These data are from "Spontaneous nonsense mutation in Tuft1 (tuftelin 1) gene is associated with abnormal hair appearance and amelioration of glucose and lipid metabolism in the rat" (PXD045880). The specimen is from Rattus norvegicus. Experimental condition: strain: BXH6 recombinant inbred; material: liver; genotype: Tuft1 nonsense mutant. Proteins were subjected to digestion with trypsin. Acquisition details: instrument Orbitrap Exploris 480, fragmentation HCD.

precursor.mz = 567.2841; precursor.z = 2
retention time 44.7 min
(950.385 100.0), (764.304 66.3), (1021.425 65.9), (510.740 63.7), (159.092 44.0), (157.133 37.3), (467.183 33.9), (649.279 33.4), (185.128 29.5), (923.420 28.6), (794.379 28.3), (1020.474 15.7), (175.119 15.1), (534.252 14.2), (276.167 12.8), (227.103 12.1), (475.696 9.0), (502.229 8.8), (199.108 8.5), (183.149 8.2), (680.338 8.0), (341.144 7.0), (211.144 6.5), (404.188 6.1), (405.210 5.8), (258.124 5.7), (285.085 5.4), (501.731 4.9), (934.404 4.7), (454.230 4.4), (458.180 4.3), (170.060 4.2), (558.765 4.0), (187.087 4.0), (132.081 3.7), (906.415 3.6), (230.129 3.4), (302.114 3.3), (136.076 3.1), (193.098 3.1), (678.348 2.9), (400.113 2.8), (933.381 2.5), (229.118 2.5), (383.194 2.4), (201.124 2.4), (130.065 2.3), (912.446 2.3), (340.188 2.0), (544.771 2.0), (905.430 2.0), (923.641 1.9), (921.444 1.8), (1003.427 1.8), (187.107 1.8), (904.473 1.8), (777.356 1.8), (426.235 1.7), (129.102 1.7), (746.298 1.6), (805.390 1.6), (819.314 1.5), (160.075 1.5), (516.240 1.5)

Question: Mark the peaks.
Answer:
175.12 y1 +R
404.19 y3 +ND
680.34 y5 +LY
794.38 y6 +N
923.42 y7 +E
1020.47 y8 +P
510.74 y8++
211.14 b2 +LP
340.19 b3 +E
454.23 b4 +N
777.36 y6-NH3
501.73 y8-H2O++
502.23 y8-NH3++
183.15 a2
426.24 a4
558.77 p-NH3++
341.14 internal PEN
136.08 imm(Y)

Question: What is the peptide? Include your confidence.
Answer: LPENLYNDR
Match probability: 0.99
Looks chimeric with: IAWDDEETR (2+, m/z 567.76): b2 185.13, y2 276.17, y3 405.21, y4 534.25, y5 649.28, y6 764.30, y7 950.39, y8 1021.43